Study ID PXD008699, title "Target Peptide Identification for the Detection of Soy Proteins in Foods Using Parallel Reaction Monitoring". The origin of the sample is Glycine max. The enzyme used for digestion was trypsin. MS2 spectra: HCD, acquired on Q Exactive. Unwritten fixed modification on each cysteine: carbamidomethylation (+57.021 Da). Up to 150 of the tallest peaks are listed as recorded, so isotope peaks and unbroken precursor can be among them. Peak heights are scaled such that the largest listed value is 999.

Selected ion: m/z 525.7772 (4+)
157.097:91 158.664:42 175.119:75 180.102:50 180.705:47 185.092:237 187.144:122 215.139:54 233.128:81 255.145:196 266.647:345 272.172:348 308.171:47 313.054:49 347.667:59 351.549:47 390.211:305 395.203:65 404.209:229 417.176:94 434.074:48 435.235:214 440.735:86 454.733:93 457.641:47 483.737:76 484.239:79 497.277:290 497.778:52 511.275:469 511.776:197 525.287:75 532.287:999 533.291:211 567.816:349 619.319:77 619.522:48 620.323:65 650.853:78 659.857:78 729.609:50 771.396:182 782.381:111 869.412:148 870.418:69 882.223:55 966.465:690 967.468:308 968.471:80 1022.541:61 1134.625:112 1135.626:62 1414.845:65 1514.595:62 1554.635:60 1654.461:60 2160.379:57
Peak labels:
y1 +R	175.12
y2 +P	272.17
y3 +Y	435.24
y4 +P	532.29
y4^2	266.65
y5 +S	619.32
y6 +Y	782.38
y7 +S	869.41
y8 +P	966.47
y8^2	483.74
b2 +LT	215.14
b7	771.40
b9^2 +LH	511.28
b10 +L	1134.63
b10^2	567.82
b12^2 +PS	659.86
y2-NH3	255.15
b12-H2O^2	650.85
a2	187.14
PS-CO internal	157.10
PS internal	185.09
GLH internal	308.17
y8^2 M+1	484.24
b9^2 M+1	511.78
y4 M+1	533.29
y7 M+1	870.42
y8 M+1	967.47
y8 M+2	968.47
b10 M+1	1135.63
Candidate sequences:
* LTLN[Deamidated]RN[Deamidated]GLHLPSYSPYPR (95%)
Modified residues: deamidation on N4 and deamidation on N6
Elemental formula: C95H146N26O28
Monoisotopic mass: 2099.0800 Da
Precursor mass error: -0.1 ppm
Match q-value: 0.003
Protein: Glycinin G4 (GY4, P02858)
Order not fixed by the main ion series: L1-T2, L3-G7, L8-H9